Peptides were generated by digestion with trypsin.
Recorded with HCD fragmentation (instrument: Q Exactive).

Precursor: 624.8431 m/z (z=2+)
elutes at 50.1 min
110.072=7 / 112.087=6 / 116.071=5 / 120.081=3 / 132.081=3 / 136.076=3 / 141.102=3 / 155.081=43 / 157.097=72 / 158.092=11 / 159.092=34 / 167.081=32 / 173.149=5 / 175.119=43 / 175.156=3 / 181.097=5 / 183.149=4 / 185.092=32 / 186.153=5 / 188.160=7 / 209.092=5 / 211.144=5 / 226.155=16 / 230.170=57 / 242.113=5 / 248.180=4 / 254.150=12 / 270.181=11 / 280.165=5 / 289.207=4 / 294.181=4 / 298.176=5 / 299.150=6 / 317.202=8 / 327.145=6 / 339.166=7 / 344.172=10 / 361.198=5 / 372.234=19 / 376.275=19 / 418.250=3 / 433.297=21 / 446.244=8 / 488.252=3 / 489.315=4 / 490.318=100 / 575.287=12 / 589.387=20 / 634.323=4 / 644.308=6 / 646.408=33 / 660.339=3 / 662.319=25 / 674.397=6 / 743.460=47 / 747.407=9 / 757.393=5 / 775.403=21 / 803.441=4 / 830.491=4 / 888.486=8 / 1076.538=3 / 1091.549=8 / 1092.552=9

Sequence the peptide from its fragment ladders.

Precursor (2+) at m/z 624.8431: neutral mass 1247.672 Da.

From the C-terminus, the y series, with water plus one proton (19.018) as its origin:
y1 175.119: +156.101 = R
y2 361.198: +186.079 = W
y? 674.397: +313.199 = a gap, left open
y? 803.441: +129.044 = E
Gap between the last y ion and the whole peptide (MH+): 445.24 = possibly D + T, or E + S, after taking off the terminal +229.16

We read the b series from the N-terminus, starting from a proton (1.007):
b1 317.202: +316.195 = S with the terminal +229.16
b2 446.244: +129.042 = E
b3 575.287: +129.043 = E
b4 662.319: +87.032 = S
b5 775.403: +113.084 = L/I
b6 888.486: +113.083 = L/I
Remaining mass between the last b ion and MH+ - H2O: 342.18 = possibly R + W

Matched to [+229.1629]-SEESLLWR, 1247.671 Da calc. Caveat: nothing in these steps tells L from I.

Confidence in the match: 0.99
Fragment matches:
230.170 → whole tag
175.119 → y(1)
159.092 → imm W
662.319 → b(4)
775.403 → b(5)
575.287 → b(3)
158.092 → y(1)-NH3
344.172 → y(2)-NH3
747.407 → a(5)
888.486 → b(6)
446.244 → b(2)
317.202 → b(1)
112.087 → imm R-NH3
674.397 → y(5)
644.308 → b(4)-H2O
361.198 → y(2)
757.393 → b(5)-H2O
634.323 → a(4)
289.207 → a(1)
803.441 → y(6)
418.250 → a(2)